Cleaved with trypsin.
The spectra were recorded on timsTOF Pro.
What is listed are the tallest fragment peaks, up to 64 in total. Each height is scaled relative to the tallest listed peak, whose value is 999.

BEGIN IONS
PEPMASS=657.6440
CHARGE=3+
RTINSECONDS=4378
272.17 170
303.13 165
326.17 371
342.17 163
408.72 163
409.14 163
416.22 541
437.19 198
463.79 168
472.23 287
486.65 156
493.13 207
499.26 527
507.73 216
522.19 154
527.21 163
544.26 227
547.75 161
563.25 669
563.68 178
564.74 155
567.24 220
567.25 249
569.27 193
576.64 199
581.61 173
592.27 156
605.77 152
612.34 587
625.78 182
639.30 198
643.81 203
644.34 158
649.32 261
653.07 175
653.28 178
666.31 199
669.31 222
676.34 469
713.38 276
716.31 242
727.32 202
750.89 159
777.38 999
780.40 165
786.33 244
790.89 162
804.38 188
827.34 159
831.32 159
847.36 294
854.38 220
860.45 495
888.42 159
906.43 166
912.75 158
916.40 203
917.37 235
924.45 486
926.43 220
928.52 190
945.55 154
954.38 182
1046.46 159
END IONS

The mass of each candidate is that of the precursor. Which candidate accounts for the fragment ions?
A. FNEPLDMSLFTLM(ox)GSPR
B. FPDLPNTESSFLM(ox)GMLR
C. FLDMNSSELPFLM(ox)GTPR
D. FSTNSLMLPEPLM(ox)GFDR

Answer: A
In terms of matched b and y ions, the counts are 9 for A, 0 for B, 1 for C and 0 for D.

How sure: 99%
Fragment assignments: y2 = 272.17; int. PLD = 326.17; y3-NH3 = 342.17; y4 = 416.22; y5-CH4SO = 499.26; y5 = 563.25; y6-CH4SO = 612.34; y6 = 676.34; y7-CH4SO = 713.38; b6 = 716.31; y7 = 777.38; y14^2 = 790.89; b7 = 847.36; y8-CH4SO = 860.45; y8-H2O = 906.43; b8-NH3 = 917.37; y8 = 924.45